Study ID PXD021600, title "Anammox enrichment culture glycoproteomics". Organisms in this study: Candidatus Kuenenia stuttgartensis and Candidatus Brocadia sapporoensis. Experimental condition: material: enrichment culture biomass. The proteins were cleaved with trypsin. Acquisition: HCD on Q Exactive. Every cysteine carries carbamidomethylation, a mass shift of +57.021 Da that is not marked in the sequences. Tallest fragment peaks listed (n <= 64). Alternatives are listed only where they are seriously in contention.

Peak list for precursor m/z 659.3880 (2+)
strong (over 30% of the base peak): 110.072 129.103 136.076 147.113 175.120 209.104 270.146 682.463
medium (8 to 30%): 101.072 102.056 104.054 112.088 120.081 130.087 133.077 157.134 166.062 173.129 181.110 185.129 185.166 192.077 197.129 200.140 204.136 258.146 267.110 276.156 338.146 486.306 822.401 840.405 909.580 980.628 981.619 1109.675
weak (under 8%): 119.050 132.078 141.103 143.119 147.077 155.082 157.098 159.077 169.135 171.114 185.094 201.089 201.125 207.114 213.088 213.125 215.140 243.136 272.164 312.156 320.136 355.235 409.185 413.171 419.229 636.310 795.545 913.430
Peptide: AHEANIPVIVVR (confidence 99%)
PTMs: none
Theoretical neutral mass: 1316.7565 Da
Precursor error: +3.8 ppm
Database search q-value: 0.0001
Neutral mass: 1316.761 Da
Order not shown by the fragments: A1-H2, P7-V11
Assignments:
mz,ion
102.056,E immonium
110.072,H immonium
112.088,R-NH3 immonium
175.120,y1+
181.110,a2+
209.104,b2+
320.136,b3-H2O+
338.146,b3+
409.185,b4+
636.310,b6+
682.463,y6+
795.545,y7+
909.580,y8+
980.628,y9+
1109.675,y10+